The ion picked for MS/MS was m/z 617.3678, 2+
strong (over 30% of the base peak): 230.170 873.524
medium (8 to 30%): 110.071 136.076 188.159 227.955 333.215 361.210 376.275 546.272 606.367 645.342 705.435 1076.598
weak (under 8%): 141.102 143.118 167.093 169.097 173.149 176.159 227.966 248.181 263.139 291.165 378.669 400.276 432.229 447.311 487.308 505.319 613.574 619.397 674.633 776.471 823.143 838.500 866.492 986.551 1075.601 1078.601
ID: [TMT6plex]-MPAVTEK[TMT6plex]
Certainty: 99%
Modified residues: a TMT 6/10/11-plex tag on the N-terminus and a TMT 6/10/11-plex tag on K7; Monoisotopic mass: 1232.7204 Da; Mass error: +0.5 ppm; Share of listed intensity explained: 56%; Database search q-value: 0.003; Measured neutral mass: 1232.721 Da
Annotated peaks: 230.170 = whole tag | 333.215 = a1 | 361.210 = b1 | 376.275 = y1 | 487.308 = y2-H2O | 505.319 = y2 | 606.367 = y3 | 705.435 = y4 | 776.471 = y5 | 873.524 = y6

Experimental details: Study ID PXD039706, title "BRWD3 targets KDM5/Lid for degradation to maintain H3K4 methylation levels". Sample origin: Drosophila melanogaster. The study asks how the Cul4-DDB1 substrate receptor BRWD3 controls H3K4 methylation in Drosophila. Anti-HA immunoprecipitates from embryos expressing BRWD3-HA and from Oregon-R control embryos (three biological replicates each) were TMT-labelled, pooled and analysed together to find BRWD3 interactors. Sample details: material: embryos; time: 18-24 h after egg laying; extract: anti-HA immunoprecipitation; mixed conditions: BRWD3-HA IP and Oregon-R control IP, 3 replicates each. Proteolysis was carried out with trypsin. Instrument: Orbitrap Fusion; fragmentation: HCD.